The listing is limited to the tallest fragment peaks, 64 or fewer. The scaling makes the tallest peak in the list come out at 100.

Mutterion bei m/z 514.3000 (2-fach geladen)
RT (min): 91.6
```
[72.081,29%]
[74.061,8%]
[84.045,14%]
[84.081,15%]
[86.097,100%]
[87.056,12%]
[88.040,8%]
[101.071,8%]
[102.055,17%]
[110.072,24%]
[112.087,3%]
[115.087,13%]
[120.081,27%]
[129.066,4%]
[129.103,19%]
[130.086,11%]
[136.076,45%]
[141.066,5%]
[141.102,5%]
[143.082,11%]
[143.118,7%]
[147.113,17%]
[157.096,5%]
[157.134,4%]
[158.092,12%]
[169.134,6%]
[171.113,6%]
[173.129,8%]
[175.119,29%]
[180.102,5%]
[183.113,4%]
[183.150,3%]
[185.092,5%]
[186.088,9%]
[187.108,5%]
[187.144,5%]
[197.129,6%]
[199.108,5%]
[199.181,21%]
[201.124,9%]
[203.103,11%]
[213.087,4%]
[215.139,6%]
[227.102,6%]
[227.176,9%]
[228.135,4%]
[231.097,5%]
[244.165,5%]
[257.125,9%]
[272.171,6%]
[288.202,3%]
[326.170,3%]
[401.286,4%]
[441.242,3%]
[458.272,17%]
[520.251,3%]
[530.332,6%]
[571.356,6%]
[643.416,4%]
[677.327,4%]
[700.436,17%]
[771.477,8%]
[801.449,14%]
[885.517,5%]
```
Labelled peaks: y1 175.12, y2 288.20, y3 401.29, y4 530.33, y5 643.42, y6 700.44, y7 771.48, y8 885.52, b2 143.08, b3 257.13, y1-NH3 158.09, a2 115.09, immonium E-H2O 84.05, immonium L/I 86.10, immonium N 87.06, immonium E 102.06, immonium R-NH3 112.09
Peptide call: AANAGLELLR
Reliability: near certain, 99%
Bonds covered: 8 of 9 | From protein: Protein bicaudal D homolog (bicd-1, V6CJ04) | Position in protein: 30-39 | Taxon: Caenorhabditis elegans | Measured neutral mass: 1026.585 Da

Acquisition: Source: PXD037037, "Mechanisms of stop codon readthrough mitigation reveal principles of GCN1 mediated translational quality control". The study covers Caenorhabditis elegans and Homo sapiens. The study examines how metazoan cells clear proteins made by stop codon readthrough into the 3′UTR, involving the BAG6 chaperone complex and the ribosome collision sensor GCN1. Proteomics covers affinity pull-downs (GFP-Trap interactome and mRNA pull-down of a YFP reporter) from C. elegans and samples from human HEK293 cells. Proteins were cut into peptides with trypsin. The mass spectrometer used was Q Exactive HF, with HCD as the fragmentation method.